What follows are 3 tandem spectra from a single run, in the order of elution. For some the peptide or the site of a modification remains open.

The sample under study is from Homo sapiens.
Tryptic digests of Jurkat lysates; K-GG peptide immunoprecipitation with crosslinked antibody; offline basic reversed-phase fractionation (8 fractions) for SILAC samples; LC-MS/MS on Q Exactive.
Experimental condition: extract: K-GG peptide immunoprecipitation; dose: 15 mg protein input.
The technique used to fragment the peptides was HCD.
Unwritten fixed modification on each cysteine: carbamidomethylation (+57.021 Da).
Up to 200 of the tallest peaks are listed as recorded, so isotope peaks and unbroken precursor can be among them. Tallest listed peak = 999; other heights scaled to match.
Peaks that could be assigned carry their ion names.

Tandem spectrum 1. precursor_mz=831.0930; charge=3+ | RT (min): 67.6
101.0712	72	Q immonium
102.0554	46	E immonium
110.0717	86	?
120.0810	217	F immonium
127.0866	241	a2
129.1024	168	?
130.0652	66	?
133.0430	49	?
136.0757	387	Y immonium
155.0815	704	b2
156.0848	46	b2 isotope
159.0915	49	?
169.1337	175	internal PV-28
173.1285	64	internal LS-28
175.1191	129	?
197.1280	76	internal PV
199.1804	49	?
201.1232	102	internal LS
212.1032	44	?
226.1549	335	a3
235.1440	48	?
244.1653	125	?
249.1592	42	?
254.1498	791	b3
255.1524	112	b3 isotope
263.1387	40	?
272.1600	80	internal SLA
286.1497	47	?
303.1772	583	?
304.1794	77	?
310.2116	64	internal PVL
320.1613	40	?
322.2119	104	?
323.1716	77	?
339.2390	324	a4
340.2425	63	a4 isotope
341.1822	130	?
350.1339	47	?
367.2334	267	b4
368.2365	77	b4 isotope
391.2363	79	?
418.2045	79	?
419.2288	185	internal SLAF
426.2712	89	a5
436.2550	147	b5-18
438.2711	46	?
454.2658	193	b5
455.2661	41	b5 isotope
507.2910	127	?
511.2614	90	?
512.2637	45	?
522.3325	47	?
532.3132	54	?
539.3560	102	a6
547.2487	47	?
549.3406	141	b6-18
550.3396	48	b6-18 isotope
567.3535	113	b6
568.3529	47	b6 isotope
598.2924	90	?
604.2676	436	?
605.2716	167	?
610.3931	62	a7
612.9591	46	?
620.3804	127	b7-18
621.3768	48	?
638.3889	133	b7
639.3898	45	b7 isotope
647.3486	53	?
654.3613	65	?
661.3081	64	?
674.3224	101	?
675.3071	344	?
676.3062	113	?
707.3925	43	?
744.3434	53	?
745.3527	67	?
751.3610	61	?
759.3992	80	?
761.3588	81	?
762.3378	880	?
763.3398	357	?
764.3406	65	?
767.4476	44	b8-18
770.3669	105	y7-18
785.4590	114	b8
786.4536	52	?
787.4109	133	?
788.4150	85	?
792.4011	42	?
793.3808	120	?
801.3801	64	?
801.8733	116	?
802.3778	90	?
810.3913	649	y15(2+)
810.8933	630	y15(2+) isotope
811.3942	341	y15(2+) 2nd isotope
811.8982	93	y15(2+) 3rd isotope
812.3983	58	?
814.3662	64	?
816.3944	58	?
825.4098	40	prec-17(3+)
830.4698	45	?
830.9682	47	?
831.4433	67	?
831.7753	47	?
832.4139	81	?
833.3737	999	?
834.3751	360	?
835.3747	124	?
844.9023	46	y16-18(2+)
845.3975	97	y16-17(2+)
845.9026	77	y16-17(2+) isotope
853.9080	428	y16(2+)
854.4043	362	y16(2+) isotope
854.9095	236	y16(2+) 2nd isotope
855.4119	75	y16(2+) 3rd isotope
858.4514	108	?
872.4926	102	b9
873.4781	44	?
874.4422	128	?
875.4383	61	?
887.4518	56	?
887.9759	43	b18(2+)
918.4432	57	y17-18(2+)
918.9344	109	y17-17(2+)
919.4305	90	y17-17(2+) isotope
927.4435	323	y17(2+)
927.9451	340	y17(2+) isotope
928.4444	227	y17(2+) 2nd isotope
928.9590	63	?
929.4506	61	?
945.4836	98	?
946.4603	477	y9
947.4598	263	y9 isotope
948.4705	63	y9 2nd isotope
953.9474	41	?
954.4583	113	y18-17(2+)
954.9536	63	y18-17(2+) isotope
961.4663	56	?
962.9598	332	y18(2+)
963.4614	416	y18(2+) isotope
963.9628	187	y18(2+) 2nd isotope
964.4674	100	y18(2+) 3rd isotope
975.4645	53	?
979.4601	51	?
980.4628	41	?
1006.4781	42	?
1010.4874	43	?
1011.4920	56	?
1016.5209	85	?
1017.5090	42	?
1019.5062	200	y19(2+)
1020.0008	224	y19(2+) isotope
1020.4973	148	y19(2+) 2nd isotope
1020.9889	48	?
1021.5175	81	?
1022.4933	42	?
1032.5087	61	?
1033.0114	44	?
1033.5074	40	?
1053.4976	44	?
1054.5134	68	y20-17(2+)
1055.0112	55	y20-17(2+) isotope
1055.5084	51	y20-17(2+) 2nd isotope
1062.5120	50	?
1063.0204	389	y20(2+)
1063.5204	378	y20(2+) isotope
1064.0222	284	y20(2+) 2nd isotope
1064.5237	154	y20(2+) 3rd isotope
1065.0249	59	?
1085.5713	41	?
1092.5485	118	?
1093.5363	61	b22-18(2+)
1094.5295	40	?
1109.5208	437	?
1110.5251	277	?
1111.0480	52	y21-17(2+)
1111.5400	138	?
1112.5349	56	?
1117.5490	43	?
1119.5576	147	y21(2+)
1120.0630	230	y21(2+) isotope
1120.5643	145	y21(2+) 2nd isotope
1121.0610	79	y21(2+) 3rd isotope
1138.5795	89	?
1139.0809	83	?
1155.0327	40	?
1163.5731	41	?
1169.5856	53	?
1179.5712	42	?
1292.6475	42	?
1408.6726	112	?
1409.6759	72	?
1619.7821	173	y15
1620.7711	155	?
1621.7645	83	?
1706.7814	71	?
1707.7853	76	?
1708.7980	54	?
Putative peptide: GPVLSLAFSPN[Deamidated]GKYLASAGEDQRL [0.85] or something unlisted [0.15]
Modified residues: deamidation on N11; Error: -7.3 ppm; Matched intensity: 55%; From protein: TAF5-like RNA polymerase II p300/CBP-associated factor-associated factor 65 kDa subunit 5L (TAF5L, O75529)

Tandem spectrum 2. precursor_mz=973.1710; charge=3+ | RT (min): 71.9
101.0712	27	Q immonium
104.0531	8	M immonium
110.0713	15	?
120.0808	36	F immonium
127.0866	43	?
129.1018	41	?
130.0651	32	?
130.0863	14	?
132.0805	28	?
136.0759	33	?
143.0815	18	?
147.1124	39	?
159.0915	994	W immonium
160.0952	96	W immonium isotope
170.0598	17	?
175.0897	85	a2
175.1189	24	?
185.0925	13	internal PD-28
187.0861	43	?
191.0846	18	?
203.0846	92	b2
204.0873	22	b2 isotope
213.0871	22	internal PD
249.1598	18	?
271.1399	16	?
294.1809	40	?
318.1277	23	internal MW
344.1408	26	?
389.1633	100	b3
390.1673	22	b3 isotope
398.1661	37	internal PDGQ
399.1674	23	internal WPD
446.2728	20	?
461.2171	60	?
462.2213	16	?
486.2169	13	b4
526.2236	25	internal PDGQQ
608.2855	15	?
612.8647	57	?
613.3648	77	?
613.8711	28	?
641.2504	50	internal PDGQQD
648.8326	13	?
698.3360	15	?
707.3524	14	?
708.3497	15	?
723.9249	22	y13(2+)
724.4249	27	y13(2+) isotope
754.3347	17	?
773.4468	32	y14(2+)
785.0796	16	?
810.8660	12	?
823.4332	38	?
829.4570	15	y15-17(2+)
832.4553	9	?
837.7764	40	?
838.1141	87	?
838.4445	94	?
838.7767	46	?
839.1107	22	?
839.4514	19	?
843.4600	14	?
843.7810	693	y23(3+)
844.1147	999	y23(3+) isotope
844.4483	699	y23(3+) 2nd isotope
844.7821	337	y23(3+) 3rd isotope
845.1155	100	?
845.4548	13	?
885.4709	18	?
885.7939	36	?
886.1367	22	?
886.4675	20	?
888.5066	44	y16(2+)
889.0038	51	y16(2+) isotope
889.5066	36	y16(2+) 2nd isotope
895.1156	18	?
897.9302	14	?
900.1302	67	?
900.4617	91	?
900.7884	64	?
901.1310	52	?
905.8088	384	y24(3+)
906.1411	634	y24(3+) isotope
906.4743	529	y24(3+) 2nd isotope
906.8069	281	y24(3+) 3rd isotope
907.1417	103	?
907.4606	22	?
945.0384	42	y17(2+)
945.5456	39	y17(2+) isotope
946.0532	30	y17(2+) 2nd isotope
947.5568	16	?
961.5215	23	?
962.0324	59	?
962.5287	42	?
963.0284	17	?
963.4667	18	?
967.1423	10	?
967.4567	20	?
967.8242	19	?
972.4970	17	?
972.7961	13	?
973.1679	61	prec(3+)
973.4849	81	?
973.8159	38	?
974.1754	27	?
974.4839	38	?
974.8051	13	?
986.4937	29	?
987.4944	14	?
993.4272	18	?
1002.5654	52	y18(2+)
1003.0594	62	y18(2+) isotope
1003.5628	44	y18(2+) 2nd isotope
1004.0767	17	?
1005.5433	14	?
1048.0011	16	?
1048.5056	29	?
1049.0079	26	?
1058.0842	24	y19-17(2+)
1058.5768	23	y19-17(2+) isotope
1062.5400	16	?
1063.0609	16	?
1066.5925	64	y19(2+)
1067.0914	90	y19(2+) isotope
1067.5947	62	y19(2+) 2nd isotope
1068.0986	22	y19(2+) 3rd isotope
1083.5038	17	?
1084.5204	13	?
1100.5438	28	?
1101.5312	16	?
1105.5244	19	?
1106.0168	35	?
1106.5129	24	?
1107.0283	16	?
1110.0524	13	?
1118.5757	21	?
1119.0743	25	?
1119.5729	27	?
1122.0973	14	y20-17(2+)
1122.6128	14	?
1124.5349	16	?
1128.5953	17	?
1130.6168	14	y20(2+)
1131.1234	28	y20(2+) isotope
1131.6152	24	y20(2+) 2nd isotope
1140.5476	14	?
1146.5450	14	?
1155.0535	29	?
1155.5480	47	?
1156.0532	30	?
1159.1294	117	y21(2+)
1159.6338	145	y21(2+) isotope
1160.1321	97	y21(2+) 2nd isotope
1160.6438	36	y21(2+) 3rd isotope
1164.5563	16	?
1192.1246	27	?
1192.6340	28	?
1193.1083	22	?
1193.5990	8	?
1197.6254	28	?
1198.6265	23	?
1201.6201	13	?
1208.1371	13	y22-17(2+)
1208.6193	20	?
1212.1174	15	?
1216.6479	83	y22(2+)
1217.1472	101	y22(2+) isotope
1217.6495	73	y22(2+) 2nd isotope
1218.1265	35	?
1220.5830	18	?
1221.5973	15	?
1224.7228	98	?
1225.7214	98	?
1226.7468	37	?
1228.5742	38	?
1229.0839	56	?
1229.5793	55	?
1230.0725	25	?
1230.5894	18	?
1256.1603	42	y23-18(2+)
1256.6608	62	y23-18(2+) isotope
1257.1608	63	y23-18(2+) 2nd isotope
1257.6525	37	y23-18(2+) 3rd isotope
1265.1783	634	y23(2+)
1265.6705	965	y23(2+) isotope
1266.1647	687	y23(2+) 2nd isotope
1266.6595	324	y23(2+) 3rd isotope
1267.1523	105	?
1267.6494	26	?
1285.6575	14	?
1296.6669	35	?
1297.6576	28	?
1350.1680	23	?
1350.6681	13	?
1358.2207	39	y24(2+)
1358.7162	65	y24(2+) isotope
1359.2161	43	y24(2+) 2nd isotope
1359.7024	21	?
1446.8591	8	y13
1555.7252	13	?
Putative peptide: AMWPDGQQDITEVTKRPLTAGTLFKN [0.90]
Modified residues: none; Error: +3.7 ppm; Matched intensity: 73%; From protein: Unconventional myosin-Ig (MYO1G, B0I1T2)

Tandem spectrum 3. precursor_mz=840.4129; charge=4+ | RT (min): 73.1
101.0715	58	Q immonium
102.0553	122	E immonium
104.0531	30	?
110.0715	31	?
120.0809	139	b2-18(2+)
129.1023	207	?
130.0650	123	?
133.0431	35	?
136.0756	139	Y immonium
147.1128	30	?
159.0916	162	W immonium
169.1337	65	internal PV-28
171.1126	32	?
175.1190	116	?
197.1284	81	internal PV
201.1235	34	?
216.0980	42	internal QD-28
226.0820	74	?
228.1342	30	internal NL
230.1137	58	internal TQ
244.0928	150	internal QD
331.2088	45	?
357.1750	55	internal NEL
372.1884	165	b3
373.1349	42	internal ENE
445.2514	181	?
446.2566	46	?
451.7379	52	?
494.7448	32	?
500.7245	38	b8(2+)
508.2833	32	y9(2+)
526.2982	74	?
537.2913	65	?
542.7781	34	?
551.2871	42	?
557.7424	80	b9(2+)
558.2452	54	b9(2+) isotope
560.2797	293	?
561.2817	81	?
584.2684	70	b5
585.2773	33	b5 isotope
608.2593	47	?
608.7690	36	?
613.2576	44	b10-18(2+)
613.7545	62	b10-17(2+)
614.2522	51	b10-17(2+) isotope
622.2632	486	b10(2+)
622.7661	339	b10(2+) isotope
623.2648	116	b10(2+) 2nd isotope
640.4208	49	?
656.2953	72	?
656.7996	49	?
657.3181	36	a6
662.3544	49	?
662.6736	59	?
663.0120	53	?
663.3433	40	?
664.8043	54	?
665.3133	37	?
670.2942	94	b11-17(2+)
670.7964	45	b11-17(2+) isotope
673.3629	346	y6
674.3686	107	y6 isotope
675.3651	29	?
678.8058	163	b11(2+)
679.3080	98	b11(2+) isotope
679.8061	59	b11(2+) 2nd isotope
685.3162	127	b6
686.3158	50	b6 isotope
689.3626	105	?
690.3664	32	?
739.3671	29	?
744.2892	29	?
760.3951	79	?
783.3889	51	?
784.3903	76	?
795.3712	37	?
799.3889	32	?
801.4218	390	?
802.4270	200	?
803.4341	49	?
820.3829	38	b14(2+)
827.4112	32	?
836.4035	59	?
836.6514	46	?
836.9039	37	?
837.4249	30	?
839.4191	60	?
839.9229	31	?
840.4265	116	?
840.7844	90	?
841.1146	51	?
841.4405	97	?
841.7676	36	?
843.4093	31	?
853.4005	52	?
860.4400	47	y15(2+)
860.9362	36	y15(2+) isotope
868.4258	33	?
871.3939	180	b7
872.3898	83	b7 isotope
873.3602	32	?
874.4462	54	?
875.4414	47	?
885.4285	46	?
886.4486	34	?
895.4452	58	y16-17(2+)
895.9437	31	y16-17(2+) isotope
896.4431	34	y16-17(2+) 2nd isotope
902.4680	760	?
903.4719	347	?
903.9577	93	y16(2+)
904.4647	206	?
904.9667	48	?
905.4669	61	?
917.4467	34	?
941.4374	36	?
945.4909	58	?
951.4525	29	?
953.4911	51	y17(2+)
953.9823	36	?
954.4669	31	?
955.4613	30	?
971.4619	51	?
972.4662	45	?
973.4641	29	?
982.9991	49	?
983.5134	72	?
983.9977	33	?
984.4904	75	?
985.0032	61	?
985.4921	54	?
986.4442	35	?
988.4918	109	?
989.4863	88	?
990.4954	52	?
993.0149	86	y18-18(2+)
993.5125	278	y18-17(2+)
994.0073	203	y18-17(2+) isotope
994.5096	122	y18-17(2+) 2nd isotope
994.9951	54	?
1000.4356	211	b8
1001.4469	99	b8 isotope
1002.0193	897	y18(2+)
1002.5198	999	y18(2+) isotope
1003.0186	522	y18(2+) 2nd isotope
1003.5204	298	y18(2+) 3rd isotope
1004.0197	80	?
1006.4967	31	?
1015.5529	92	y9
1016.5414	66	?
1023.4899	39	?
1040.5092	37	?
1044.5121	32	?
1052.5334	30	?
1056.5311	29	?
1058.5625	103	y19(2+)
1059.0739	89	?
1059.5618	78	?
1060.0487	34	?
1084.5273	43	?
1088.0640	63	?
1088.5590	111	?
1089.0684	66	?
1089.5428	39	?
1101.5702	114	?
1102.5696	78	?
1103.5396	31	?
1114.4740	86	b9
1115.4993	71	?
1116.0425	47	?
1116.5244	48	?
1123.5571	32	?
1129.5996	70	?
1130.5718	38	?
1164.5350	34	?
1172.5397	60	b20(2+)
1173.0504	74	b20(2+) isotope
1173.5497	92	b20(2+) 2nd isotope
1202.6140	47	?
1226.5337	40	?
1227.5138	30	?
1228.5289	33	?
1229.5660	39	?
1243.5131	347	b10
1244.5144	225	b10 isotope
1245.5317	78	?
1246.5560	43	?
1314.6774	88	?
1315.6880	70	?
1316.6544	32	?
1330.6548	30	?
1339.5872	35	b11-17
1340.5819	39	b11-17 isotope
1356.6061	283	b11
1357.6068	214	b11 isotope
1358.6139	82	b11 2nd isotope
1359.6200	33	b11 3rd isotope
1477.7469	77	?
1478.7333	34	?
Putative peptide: KQDPDTWENELPVSKYAN[Deamidated]NLTQLDNGVRI [0.40] or KQDPDTWENELPVSKYANN[Deamidated]LTQLDNGVRI [0.40] or KQDPDTWENELPVSKYANNLTQ[Deamidated]LDNGVRI [0.05] or KQDPDTWENELPVSKYANN[Deamidated]LTLQDNGVRI [0.05]
From protein: Ubiquitin carboxyl-terminal hydrolase 13 (USP13, Q92995)